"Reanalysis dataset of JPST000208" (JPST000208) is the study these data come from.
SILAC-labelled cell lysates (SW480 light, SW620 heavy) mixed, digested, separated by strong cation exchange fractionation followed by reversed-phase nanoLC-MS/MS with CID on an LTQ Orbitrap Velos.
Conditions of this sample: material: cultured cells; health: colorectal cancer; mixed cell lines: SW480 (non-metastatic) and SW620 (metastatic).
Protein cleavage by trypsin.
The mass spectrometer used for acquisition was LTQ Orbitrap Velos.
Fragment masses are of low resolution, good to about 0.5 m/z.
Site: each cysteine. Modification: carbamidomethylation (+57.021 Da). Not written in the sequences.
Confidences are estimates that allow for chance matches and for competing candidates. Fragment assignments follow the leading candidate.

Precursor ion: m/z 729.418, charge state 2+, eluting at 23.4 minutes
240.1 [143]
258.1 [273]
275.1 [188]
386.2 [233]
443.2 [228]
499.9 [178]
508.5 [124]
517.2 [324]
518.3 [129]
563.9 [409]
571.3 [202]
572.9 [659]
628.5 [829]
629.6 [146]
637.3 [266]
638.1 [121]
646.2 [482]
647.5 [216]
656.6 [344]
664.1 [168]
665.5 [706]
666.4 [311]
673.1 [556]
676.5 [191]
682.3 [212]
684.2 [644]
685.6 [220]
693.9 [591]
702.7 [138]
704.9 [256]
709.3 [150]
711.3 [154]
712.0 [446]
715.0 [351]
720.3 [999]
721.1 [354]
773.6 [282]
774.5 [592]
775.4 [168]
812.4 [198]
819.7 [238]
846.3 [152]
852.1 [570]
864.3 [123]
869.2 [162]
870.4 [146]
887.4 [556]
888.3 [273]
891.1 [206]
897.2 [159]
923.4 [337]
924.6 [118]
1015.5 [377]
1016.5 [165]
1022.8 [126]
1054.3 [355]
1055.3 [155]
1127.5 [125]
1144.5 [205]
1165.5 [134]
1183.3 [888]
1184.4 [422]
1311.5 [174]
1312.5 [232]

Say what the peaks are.
275.1 (y2), 517.2 (y4), 646.2 (y5), 774.5 (y6), 887.4 (y7), 1015.5 (y8), 508.5 (y8²⁺), 1144.5 (y9), 572.9 (y9²⁺), 637.3 (y10²⁺), 673.1 (y11²⁺), 443.2 (b4), 571.3 (b5), 684.2 (b6), 812.4 (b7), 1054.3 (b9), 1183.3 (b10), 1311.5 (b11), 258.1 (y2-NH3), 1127.5 (y9-NH3), 923.4 (b8-H2O), 1165.5 (b10-H2O), 720.3 (precursor-H2O²⁺), 518.3 (y4 13C), 775.4 (y6 13C), 888.3 (y7 13C), 924.6 (b8-H2O 13C), 1016.5 (y8 13C), 1055.3 (b9 13C), 1184.4 (b10 13C)

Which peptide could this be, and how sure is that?
IAEEKIKELEQK (very high)

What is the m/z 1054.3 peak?
m/z 1054.3, ion b9, the first 9 residues (IAEEKIKEL), charge 1+.

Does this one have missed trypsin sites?
2, on the C-terminal side of K5 and K7.